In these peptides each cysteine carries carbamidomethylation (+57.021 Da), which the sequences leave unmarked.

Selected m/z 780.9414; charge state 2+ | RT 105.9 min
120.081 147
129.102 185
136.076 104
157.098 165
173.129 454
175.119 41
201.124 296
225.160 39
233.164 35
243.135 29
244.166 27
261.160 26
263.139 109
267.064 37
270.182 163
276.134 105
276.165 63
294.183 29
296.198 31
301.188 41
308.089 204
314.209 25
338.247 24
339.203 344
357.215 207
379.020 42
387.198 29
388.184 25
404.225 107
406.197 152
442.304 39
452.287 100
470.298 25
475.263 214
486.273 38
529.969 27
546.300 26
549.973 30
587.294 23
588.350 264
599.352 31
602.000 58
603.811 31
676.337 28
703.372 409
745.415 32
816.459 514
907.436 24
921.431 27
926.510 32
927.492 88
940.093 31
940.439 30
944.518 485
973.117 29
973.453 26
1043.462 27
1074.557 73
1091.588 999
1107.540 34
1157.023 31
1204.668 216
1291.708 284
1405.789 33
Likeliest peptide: GVLSLFQLDLAQTR [confident]
PTMs: none
Chemical formula: C70H117N19O21
Matched intensity: 81%
Bond coverage: 12 of 13
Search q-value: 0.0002
Protein: Putative vitellogenin-2 (A0A4D5RIF2)
Residues: 129-142
Species: Ixodes scapularis
Order taken from the database: G1-V2
Identified fragments: 175.119 [y1+]; 276.165 [y2+]; 404.225 [y3+]; 475.263 [y4+]; 588.350 [y5+]; 703.372 [y6+]; 816.459 [y7+]; 944.518 [y8+]; 1091.588 [y9+]; 546.300 [y9++]; 1204.668 [y10+]; 1291.708 [y11+]; 157.098 [b2+]; 270.182 [b3+]; 357.215 [b4+]; 470.298 [b5+]; 387.198 [y3-NH3+]; 926.510 [y8-H2O+]; 927.492 [y8-NH3+]; 1074.557 [y9-NH3+]; 339.203 [b4-H2O+]; 452.287 [b5-H2O+]; 599.352 [b6-H2O+]; 129.102 [a2+]; 442.304 [a5+]; 173.129 [LS-CO internal]; 201.124 [LS internal]; 233.164 [LF-CO internal]; 261.160 [LF internal]; 276.134 [FQ internal]; 296.198 [LSL-H2O internal]; 314.209 [LSL internal]; 120.081 [imm F]

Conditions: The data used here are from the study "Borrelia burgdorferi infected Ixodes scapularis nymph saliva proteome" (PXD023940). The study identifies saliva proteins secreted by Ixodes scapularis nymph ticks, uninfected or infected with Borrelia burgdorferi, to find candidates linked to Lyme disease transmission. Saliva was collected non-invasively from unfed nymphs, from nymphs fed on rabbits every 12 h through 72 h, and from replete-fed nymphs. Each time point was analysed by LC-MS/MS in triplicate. Sample conditions: organism: Ixodes scapularis; material: saliva. The protease here was trypsin. Which instrument? Q Exactive.